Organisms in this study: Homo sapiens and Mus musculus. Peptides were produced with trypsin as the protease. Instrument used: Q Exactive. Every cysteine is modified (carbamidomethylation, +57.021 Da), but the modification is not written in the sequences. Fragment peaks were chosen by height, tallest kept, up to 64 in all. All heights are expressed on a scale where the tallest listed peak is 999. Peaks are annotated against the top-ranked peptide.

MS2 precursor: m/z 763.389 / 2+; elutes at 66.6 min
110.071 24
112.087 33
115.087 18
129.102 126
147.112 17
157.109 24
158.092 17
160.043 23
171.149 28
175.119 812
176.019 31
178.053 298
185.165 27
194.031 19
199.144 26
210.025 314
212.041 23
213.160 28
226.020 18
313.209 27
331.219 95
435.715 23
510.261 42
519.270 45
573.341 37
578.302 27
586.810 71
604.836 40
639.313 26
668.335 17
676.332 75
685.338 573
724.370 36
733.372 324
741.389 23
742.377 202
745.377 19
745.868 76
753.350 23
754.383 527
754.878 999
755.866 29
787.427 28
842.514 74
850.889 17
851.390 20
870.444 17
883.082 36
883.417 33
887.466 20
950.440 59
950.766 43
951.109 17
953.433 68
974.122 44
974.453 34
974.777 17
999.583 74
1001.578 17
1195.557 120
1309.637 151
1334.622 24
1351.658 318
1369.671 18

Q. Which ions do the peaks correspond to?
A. 175.119 (y1) | 331.219 (y2) | 573.341 (y4) | 887.466 (y7) | 586.810 (y9^2) | 510.261 (b4) | 639.313 (b5) | 753.350 (b6) | 953.433 (b8) | 1195.557 (b10) | 1351.658 (b11) | 676.332 (b11^2) | 157.109 (y1-H2O) | 158.092 (y1-NH3) | 313.209 (y2-H2O) | 870.444 (y7-NH3) | 1334.622 (b11-NH3) | 754.383 (parent-H2O^2) | 754.878 (parent-NH3^2) | 112.087 (immonium R-NH3)

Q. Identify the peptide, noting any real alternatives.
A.
- (pyro)-QLERENAELERR | 0.99

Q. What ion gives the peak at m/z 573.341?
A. Peak m/z 573.341 -> y4: the last 4 residues (LERR), charge 1+.

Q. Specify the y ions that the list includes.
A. y1, y2, y4, y7 and y9.

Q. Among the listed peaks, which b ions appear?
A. b4, b5, b6, b8, b10 and b11.